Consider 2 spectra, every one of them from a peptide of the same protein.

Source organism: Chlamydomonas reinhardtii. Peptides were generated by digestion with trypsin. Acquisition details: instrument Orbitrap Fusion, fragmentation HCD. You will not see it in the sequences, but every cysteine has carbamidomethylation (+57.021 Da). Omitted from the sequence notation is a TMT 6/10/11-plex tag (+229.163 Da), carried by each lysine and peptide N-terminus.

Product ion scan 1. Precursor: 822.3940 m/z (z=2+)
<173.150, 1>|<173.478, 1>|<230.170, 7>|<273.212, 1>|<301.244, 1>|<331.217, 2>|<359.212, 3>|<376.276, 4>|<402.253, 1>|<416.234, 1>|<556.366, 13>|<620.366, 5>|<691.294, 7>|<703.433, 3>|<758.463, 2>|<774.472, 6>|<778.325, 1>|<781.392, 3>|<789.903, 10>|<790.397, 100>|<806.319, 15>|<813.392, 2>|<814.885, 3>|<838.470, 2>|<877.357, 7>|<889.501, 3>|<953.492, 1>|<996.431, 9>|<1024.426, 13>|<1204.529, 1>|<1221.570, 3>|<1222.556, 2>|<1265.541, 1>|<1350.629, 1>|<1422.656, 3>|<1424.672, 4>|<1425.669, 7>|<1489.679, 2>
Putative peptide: EGCDDAFPM[Oxidation]K (prob. 0.99)
Assigned peaks:
- 790.397: parent-CH4SO 2+
- 806.319: b5
- 556.366: y3-CH4SO
- 1024.426: b7
- 996.431: a7
- 230.170: intact tag
- 877.357: b6
- 691.294: b4
- 774.472: y5-CH4SO
- 620.366: y3
- 376.276: y1
- 359.212: b1
- 1221.570: y9-CH4SO
- 889.501: y6-CH4SO
- 703.433: y4-CH4SO
- 331.217: a1
- 838.470: y5
- 813.392: parent-H2O 2+
- 778.325: a5
- 416.234: b2
- 953.492: y6

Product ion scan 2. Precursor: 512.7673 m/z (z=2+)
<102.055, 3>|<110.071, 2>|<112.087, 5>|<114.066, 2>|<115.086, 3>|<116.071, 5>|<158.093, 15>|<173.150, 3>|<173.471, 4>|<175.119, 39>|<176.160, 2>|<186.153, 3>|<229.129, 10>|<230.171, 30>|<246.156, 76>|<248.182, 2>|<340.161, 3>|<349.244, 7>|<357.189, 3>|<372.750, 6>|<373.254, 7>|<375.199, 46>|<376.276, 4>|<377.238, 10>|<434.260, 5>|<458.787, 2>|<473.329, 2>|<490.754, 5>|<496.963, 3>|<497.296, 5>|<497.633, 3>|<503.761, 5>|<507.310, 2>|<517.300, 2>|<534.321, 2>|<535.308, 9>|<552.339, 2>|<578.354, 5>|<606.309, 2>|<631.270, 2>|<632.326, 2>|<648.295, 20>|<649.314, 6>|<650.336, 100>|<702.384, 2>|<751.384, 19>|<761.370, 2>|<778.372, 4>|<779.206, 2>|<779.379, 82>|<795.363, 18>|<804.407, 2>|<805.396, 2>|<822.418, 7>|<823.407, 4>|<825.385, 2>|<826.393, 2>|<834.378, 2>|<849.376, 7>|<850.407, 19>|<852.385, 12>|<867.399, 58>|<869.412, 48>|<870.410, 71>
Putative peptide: FGTDEAR (prob. 0.99)
Assigned peaks:
- 650.336: b4
- 779.379: b5
- 246.156: y2
- 375.199: y3
- 175.119: y1
- 230.171: intact tag
- 648.295: y6
- 751.384: a5
- 850.407: b6
- 158.093: y1-NH3
- 377.238: b1
- 229.129: y2-NH3
- 535.308: b3
- 822.418: a6
- 349.244: a1
- 434.260: b2
- 112.087: immonium R-NH3
- 503.761: parent-H2O 2+
- 357.189: y3-H2O
- 102.055: immonium E
- 507.310: a3
- 517.300: b3-H2O
- 761.370: b5-H2O
- 632.326: b4-H2O
- 631.270: y6-NH3

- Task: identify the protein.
  Elongation factor Tu, chloroplastic (CHLRE_12g516200v5, A8JHX9).

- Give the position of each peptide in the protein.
  FGTDEAR (233-239), EGCDDAFPMK (472-481).

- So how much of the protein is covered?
  Residue count: 17 covered of 845 total (2%).